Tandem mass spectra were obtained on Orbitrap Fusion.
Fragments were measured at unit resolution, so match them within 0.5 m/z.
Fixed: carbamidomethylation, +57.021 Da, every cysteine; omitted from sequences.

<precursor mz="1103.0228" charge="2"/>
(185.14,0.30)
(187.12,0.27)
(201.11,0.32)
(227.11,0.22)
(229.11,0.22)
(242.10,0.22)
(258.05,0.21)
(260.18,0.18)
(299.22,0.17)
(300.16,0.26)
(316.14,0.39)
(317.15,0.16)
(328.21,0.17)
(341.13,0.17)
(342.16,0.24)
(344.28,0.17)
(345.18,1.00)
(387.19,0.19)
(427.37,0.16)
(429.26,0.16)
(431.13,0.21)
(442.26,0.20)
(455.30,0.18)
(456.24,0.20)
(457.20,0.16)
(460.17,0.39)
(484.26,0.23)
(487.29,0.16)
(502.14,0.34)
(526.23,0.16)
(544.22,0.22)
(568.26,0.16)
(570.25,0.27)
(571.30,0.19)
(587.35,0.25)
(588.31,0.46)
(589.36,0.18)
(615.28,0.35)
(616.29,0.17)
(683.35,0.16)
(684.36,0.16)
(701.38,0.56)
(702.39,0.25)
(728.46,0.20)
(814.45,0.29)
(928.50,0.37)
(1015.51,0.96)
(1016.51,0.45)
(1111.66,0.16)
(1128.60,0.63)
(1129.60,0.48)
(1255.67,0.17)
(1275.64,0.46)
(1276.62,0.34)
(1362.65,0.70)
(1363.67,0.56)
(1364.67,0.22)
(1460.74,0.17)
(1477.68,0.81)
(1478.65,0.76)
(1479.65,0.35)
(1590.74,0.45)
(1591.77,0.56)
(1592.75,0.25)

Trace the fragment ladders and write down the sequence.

The precursor at m/z 1103.0228, charge 2+, has a neutral mass of 2204.031 Da.

y series, read from the C-terminus, starting from water plus a proton (19.018):
y(n) 185.14: +166.12 = an open gap
y(n) 345.18: +160.04 = C(+57.02)
y(n) 460.17: +114.99 = D
y(n) 588.31: +128.14 = K/Q
y(n) 701.38: +113.07 = L/I
y(n) 814.45: +113.07 = L/I
y(n) 928.50: +114.05 = N
y(n) 1015.51: +87.01 = S
y(n) 1128.60: +113.09 = L/I
y(n) 1275.64: +147.04 = F
y(n) 1362.65: +87.01 = S
y(n) 1477.68: +115.03 = D
y(n) 1590.74: +113.06 = L/I
Delta (MH+ - last y): 614.30 = an open gap

Series: b; read from: N-terminus; start: a proton (1.007):
b(n) 187.12: +186.11 = tentatively W, or A + D, or E + G, or S + V, order unknown
b(n) 258.05: +70.93 = A
b(n) 387.19: +129.14 = E
b(n) 502.14: +114.95 = D
b(n) 615.28: +113.14 = L/I
b(n) 728.46: +113.18 = L/I

Putting the steps together: [186.11 Da]AEDLLDSFLSNLL(K/Q)DC[166.12 Da]. This is not a full sequence. L stands for leucine or isoleucine, which have the same mass.

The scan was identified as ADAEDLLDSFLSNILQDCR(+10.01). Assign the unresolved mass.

The gap of 186.11 is AD, calculated 186.064.
The gap of 166.12 is R(+10.01), calculated 166.109.
The whole peptide comes to 2204.029 Da, against 2204.031 measured.

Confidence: very high
Annotated peaks:
185.14: y(1)
187.12: b(2)
258.05: b(3)
328.21: y(2)-NH3
345.18: y(2)
387.19: b(4)
442.26: y(3)-H2O
460.17: y(3)
484.26: b(5)-H2O
502.14: b(5)
570.25: y(4)-H2O
587.35: a(6)
588.31: y(4)
589.36: y(4) isotope
615.28: b(6)
616.29: b(6) isotope
683.35: y(5)-H2O
701.38: y(5)
702.39: y(5) isotope
728.46: b(7)
814.45: y(6)
928.50: y(7)
1015.51: y(8)
1016.51: y(8) isotope
1111.66: y(9)-NH3
1128.60: y(9)
1129.60: y(9) isotope
1275.64: y(10)
1276.62: y(10) isotope
1362.65: y(11)
1363.67: y(11) isotope
1460.74: y(12)-NH3
1477.68: y(12)
1478.65: y(12) isotope
1590.74: y(13)